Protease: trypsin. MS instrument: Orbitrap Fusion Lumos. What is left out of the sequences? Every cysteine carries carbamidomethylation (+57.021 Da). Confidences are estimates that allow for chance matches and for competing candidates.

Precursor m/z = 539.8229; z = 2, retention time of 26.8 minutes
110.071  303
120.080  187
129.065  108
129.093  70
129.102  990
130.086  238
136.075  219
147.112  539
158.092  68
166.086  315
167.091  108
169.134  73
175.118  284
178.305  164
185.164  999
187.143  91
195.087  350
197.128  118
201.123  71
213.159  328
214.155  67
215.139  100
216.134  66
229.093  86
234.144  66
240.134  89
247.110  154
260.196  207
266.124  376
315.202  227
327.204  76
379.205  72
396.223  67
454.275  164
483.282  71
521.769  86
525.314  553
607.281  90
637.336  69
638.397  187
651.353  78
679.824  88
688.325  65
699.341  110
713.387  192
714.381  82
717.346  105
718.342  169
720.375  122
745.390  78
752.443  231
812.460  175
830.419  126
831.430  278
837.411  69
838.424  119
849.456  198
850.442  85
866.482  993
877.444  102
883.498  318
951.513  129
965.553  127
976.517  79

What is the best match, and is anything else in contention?
  LVNNIAGHLK - almost certain

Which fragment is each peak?
- a_2+, 185.164
- y_8+, 866.482
- y_1-H2O+, 129.102
- y_5+, 525.314
- y_1+, 147.112
- internal-AGH, 266.124
- internal-GH, 195.087
- b_2+, 213.159
- imm H, 110.071
- y_1-NH3+, 130.086
- y_7+, 752.443
- y_2+, 260.196
- y_8-NH3+, 849.456
- y_6+, 638.397
- y_4+, 454.275
- y_9+, 965.553
- internal-GH-CO, 167.091
- internal-AG, 129.065
- internal-NN, 229.093
- b_3+, 327.204
- y_9++, 483.282

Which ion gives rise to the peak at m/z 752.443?
m/z 752.443 corresponds to y_7+, i.e. the last 7 residues (NIAGHLK), charge 1+.

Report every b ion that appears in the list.
b2 and b3.